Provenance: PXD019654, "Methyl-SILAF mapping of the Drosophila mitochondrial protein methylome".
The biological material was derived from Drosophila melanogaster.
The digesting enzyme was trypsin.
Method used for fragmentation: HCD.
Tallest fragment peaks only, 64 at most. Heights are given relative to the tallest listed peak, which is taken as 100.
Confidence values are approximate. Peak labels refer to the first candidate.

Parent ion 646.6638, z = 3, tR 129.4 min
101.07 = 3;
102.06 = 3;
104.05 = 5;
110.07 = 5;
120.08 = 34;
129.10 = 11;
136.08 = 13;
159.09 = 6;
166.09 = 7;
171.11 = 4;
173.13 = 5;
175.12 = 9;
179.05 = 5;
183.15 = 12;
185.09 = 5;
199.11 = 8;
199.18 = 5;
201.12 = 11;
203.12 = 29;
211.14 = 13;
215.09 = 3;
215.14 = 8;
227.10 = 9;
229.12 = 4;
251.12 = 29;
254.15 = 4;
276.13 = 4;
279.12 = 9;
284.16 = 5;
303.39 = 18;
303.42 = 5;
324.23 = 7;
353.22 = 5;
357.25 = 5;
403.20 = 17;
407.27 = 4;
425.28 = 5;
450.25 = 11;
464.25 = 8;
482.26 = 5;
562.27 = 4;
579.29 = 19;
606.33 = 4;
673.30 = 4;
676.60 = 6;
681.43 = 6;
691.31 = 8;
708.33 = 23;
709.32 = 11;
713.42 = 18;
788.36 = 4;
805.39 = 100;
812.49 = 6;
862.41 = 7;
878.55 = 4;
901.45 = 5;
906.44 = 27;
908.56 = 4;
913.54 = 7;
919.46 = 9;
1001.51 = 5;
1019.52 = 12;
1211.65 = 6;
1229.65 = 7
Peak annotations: 175.12 y1 | 450.25 y3 | 579.29 y4 | 708.33 y5 | 805.39 y6 | 403.20 y6²⁺ | 906.44 y7 | 1019.52 y8 | 1229.65 y10 | 279.12 b2 | 709.32 b6 | 919.46 b8 | 1001.51 y8-H2O | 1211.65 y10-H2O | 606.33 y10-H2O²⁺ | 562.27 b5-H2O | 691.31 b6-H2O | 788.36 b7-H2O | 901.45 b8-H2O | 251.12 a2 | 171.11 internal-TP-CO | 173.13 internal-TV-CO | 183.15 internal-PL-CO | 199.11 internal-TP | 201.12 internal-TV | 211.14 internal-PL | 215.14 internal-LT | 227.10 internal-EP | 229.12 internal-VE | 276.13 internal-FQ | 324.23 internal-PLL | 425.28 internal-PLLT | 101.07 imm Q | 102.06 imm E | 104.05 imm M | 120.08 imm F
Interpretation: FMTTVEPLLTPEEFQR
Conf.: 0.99
Runners-up: none
Modified residues: none | Theoretical neutral mass: 1936.9605 Da | Error: +4.7 ppm | Explained intensity: 69% | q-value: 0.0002 | Precursor neutral mass: 1936.970 Da | Order not shown by the fragments: F1-M2, T3-E6, P7-L8, F14-Q15